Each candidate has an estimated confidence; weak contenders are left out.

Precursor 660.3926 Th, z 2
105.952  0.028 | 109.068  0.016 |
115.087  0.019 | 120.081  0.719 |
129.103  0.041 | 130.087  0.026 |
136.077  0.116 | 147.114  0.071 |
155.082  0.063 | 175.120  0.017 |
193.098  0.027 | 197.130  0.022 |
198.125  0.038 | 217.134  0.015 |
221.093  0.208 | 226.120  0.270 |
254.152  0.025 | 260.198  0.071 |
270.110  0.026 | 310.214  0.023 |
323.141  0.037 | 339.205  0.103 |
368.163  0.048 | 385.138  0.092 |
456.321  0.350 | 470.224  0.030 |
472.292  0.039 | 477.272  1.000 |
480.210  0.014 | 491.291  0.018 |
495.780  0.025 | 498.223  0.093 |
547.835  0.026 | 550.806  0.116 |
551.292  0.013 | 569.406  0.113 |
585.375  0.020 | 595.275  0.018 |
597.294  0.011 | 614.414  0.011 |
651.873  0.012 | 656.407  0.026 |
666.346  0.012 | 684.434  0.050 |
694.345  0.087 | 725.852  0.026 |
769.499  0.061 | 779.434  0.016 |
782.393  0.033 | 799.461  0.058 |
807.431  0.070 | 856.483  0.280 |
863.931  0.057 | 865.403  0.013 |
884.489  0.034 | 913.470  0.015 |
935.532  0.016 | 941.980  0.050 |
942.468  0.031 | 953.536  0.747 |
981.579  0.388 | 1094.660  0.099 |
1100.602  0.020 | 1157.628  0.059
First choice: PQLPDLALPVTR (almost certain, 99%)
Error: +7.4 ppm
Backbone bonds with an ion: 7 of 11
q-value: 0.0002
Source protein: Iron ABC transporter substrate-binding protein (C3Y92_01385, A0A4V0YQD9)
Position in protein: 2-13
Labelled peaks:
105.952  0.028 = ? | 109.068  0.016 = ? |
115.087  0.019 = ? | 120.081  0.719 = ? |
129.103  0.041 = ? | 130.087  0.026 = ? |
136.077  0.116 = ? | 147.114  0.071 = ? |
155.082  0.063 = ? | 175.120  0.017 = y1 |
193.098  0.027 = ? | 197.130  0.022 = ? |
198.125  0.038 = a2 | 217.134  0.015 = ? |
221.093  0.208 = ? | 226.120  0.270 = b2 |
254.152  0.025 = ? | 260.198  0.071 = ? |
270.110  0.026 = ? | 310.214  0.023 = ? |
323.141  0.037 = ? | 339.205  0.103 = b3 |
368.163  0.048 = ? | 385.138  0.092 = ? |
456.321  0.350 = ? | 470.224  0.030 = ? |
472.292  0.039 = y4 | 477.272  1.000 = ? |
480.210  0.014 = ? | 491.291  0.018 = y9++ |
495.780  0.025 = ? | 498.223  0.093 = ? |
547.835  0.026 = y10++ | 550.806  0.116 = ? |
551.292  0.013 = ? | 569.406  0.113 = ? |
585.375  0.020 = y5 | 595.275  0.018 = ? |
597.294  0.011 = ? | 614.414  0.011 = ? |
651.873  0.012 = parent-NH3++ | 656.407  0.026 = y6 |
666.346  0.012 = ? | 684.434  0.050 = ? |
694.345  0.087 = ? | 725.852  0.026 = ? |
769.499  0.061 = y7 | 779.434  0.016 = ? |
782.393  0.033 = ? | 799.461  0.058 = ? |
807.431  0.070 = ? | 856.483  0.280 = ? |
863.931  0.057 = ? | 865.403  0.013 = ? |
884.489  0.034 = ? | 913.470  0.015 = ? |
935.532  0.016 = ? | 941.980  0.050 = ? |
942.468  0.031 = ? | 953.536  0.747 = ? |
981.579  0.388 = y9 | 1094.660  0.099 = y10 |
1100.602  0.020 = ? | 1157.628  0.059 = ?
Likely interfering peptide: YGFPGDDIPVIK (2+, m/z 660.85): y1 = 147.114, b2 = 221.093, y2 = 260.198, b3 = 368.163, y4 = 456.321, y5 = 569.406, y6 = 684.434, y7 = 799.461, y8 = 856.483, y9 = 953.536, y10 = 1100.602, y11 = 1157.628

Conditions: Experimental condition: material: cells; genotype: wild type; treatment: electron donor: ethanol; dose: 20 mM; medium: sulfate basal medium with cobalt and vitamin B12; time: mid-exponential phase. Peptides were generated by digestion with trypsin. MS2 spectra: HCD, acquired on Orbitrap Exploris 480.